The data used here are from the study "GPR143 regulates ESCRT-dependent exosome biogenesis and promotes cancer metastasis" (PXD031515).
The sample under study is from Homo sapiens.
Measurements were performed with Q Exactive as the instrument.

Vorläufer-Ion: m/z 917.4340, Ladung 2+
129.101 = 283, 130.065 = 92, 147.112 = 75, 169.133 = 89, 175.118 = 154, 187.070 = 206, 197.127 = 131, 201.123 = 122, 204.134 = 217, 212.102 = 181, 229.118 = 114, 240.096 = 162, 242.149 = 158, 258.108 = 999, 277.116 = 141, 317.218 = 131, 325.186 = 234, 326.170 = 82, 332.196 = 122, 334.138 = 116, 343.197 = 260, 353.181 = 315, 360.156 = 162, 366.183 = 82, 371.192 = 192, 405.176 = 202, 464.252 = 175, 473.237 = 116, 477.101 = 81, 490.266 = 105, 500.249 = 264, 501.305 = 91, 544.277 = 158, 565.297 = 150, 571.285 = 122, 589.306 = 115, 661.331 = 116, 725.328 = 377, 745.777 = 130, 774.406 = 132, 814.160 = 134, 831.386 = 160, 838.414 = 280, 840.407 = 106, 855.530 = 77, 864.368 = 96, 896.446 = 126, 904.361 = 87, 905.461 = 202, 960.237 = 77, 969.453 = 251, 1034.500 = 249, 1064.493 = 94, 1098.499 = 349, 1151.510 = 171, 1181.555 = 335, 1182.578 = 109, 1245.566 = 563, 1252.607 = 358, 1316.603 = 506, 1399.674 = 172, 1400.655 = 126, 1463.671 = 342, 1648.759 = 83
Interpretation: EGALFAFEMLC[+57.0215]TM[+15.9949]LGK
Estimated probability: 99%
Chemical formula: C81H128N18O24S3
From protein: Stalled ribosome sensor GCN1 (GCN1, Q92616)
Location: 1436-1451
Taxon: Homo sapiens
Precursor neutral mass: 1832.853 Da
Peak assignments: y1-18 129.101; y1 147.112; b2 187.070; y2 204.134; b3-18 240.096; internal-GAL 242.149; b3 258.108; internal-FE 277.116; y3 317.218; internal-ALF 332.196; a4 343.197; b4-18 353.181; internal-FAF 366.183; b4 371.192; y4 464.252; b5-18 500.249; y5-64 501.305; y5 565.297; b6-18 571.285; y6-64 661.331; y6 725.328; y7-64 774.406; y7 838.414; y8-64 905.461; y8 969.453; y9-64 1034.500; y9 1098.499; y10-64 1181.555; y10-64 iso1 1182.578; y10 1245.566; y11-64 1252.607; y11 1316.603; y12-64 1399.674; y12-64 iso1 1400.655; y12 1463.671